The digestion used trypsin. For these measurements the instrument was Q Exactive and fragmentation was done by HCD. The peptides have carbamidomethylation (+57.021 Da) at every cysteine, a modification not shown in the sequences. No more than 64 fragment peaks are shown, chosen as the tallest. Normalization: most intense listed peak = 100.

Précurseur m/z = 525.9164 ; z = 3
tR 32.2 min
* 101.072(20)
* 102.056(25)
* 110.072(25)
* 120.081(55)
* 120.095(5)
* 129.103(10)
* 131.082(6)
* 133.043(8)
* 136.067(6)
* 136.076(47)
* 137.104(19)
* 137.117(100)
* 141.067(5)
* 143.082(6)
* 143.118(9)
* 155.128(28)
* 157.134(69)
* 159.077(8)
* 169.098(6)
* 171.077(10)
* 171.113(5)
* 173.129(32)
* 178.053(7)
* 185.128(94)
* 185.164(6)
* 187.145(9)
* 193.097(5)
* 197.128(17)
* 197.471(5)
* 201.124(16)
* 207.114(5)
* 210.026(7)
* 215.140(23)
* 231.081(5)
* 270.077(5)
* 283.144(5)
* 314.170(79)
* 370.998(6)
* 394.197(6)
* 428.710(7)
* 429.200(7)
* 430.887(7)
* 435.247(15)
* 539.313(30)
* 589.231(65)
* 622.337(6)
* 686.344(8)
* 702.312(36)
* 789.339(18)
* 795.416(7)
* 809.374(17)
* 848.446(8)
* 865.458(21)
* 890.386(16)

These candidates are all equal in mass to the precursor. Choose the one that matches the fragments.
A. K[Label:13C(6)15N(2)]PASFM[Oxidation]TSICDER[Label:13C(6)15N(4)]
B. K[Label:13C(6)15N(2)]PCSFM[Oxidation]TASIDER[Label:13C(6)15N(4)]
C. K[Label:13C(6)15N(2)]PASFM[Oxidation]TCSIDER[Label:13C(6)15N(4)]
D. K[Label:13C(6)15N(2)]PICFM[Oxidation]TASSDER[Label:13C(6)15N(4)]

K[Label:13C(6)15N(2)]PASFM[Oxidation]TSICDER[Label:13C(6)15N(4)], labeled A. Looking at matched b and y ions, we get 10 for A, 4 for B, 8 for C and 3 for D.

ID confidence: 0.99
What each peak is:
y1 185.128
y2 314.170
y4 589.231
F immonium 120.081
y5 702.312
b5 539.313
E immonium 102.056
y6 789.339
y7 890.386
C(cam) immonium 133.043
b6 686.344
b8-H2O 2+ 428.710
y3 429.200
b7 2+ 394.197